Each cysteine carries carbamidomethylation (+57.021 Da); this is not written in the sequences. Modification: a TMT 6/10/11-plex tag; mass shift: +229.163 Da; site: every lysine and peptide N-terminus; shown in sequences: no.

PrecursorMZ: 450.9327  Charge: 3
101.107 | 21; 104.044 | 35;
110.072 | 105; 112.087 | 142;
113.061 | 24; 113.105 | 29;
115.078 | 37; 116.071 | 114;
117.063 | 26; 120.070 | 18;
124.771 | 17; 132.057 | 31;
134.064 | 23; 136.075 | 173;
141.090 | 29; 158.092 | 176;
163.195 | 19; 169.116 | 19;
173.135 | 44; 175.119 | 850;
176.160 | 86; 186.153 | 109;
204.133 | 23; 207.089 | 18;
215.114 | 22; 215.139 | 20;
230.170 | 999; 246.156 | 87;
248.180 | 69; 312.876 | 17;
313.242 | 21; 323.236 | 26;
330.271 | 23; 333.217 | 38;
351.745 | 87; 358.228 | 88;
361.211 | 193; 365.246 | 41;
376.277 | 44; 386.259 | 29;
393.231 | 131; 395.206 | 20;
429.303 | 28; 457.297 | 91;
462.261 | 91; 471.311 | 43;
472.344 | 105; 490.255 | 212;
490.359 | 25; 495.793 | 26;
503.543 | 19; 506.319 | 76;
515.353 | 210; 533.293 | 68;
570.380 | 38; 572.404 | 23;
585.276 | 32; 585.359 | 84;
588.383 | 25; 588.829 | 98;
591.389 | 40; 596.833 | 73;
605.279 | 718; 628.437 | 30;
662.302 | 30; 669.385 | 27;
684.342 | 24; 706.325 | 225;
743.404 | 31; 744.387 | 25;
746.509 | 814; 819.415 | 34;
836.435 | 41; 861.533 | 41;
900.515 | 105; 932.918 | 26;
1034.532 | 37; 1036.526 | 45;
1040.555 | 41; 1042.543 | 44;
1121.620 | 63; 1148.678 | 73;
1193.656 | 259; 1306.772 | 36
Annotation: 175.12 y1 +R; 323.24 y3²⁺ +LK; 746.51 y4 +T; 861.53 y5 +D; 495.79 y6²⁺ +E; 361.21 b1 +M; 490.26 b2 +E; 605.28 b3 +D; 706.33 b4 +T; 819.42 b5 +L; 588.83 b6²⁺ +K; 158.09 y1-NH3; 515.35 y2-NH3; 628.44 y3-NH3; 365.25 y4-NH3²⁺; 333.22 a1; 462.26 a2; 215.14 int(TL); 112.09 R-NH3 immonium; 230.17 whole tag
Match: MEDTLKR [0.99]
Modifications: only the fixed ones | Molecular formula: C52[13C]8H105N13[15N]2O17S | Error: +1.5 ppm | Cleavages seen: 6 of 6 | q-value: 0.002 | Protein match: Glycine--tRNA ligase (GARS1, P41250) | Taxon: Homo sapiens | Stretches of unproven order: none

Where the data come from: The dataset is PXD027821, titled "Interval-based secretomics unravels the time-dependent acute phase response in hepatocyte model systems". In terms of species, the sample is from Homo sapiens. Experimental condition: material: secretome (cell culture supernatant). The proteins were cleaved with trypsin. Tandem mass spectra were obtained on Q Exactive.